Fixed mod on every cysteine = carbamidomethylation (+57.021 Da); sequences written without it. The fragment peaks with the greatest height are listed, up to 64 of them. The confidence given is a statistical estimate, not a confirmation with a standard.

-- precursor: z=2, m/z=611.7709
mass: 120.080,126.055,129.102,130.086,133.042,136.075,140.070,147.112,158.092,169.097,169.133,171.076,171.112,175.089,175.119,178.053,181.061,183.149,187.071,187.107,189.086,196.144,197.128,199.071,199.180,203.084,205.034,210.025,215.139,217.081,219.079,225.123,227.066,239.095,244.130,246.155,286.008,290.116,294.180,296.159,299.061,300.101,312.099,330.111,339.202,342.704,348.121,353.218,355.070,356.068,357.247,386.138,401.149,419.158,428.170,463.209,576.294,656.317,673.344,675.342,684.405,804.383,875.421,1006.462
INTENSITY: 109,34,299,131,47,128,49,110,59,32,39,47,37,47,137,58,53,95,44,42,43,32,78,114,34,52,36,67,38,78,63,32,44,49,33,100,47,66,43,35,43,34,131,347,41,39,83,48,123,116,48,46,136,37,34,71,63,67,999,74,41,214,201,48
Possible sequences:
1. ESMAMPIQCR, probability 0.99
Molecular formula: C48H83N15O16S3 | Monoisotopic mass: 1221.5304 Da | Mass error: -2.6 ppm | Share of listed intensity explained: 52% | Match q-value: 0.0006 | Precursor neutral mass: 1221.527 Da
Assigned peaks: 133.042 is imm. C(cam) | 158.092 is y1-NH3 | 175.089 is internal-MA-CO | 175.119 is y1 | 189.086 is a2 | 199.071 is b2-H2O | 203.084 is internal-MA | 217.081 is b2 | 219.079 is internal-SM | 290.116 is internal-SMA | 330.111 is b3-H2O | 339.202 is internal-PIQ | 348.121 is b3 | 401.149 is b4-H2O | 419.158 is b4 | 463.209 is y3 | 576.294 is y4 | 656.317 is y5-NH3 | 673.344 is y5 | 804.383 is y6 | 875.421 is y7 | 1006.462 is y8

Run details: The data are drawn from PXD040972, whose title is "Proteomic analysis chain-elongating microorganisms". Experimental condition: organism: Clostridium kluyveri-dominated enrichment culture; material: cell pellet; medium: mineral medium. Proteolysis: trypsin. The measurements used Q Exactive as the mass spectrometer and HCD for fragmentation.